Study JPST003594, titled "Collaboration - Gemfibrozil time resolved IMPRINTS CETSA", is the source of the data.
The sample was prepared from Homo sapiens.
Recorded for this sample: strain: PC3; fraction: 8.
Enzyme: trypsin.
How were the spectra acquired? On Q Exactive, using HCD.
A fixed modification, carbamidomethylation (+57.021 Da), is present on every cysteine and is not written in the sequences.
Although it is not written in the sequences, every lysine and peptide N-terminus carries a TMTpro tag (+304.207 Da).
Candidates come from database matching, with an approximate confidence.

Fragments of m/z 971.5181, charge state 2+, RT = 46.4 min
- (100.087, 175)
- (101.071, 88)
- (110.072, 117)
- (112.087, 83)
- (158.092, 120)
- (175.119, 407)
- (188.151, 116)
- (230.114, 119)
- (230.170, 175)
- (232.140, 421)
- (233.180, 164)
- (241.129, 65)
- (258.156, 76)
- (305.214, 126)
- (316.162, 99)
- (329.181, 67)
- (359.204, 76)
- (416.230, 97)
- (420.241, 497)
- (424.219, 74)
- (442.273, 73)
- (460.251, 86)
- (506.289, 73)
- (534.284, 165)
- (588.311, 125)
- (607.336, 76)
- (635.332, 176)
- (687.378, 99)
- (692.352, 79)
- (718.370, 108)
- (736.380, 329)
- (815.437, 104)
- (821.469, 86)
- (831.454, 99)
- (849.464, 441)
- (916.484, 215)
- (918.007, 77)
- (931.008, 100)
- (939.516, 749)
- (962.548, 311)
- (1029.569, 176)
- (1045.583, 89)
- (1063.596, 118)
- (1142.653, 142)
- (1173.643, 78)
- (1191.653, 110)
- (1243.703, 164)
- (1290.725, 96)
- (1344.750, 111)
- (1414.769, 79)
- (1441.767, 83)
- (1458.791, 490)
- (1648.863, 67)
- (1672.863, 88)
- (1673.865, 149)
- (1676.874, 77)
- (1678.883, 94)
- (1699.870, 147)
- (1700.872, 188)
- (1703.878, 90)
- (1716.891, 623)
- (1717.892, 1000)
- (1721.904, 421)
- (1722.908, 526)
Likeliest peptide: DNTTLLTQVQTTM(+15.99)R
Estimated confidence: secure
PTMs: oxidation on M13 | Formula: C74[13C]7H141N21[15N]2O29S | Monoisotopic mass: 1941.0162 Da | Cleavages seen: 10 of 13 | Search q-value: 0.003 | Taxon: Homo sapiens | Precursor neutral mass: 1941.022 Da
Matched peaks:
101.071: Imm-Q
112.087: Imm-R-NH3
158.092: y1-NH3
175.119: y1
258.156: y2-CH4SO
305.214: whole tag
329.181: internal TQV
359.204: y3-CH4SO
420.241: b1
460.251: y4-CH4SO
506.289: a2
534.284: b2
588.311: y5-CH4SO
607.336: a3
635.332: b3
687.378: y6-CH4SO
718.370: b4-H2O
736.380: b4
815.437: y7-CH4SO
821.469: a5
831.454: b5-H2O
849.464: b5
916.484: y8-CH4SO
939.516: precursor-CH4SO 2+
962.548: b6
1029.569: y9-CH4SO
1045.583: b7-H2O
1063.596: b7
1142.653: y10-CH4SO
1173.643: b8-H2O
1191.653: b8
1243.703: y11-CH4SO
1290.725: b9
1344.750: y12-CH4SO
1458.791: y13-CH4SO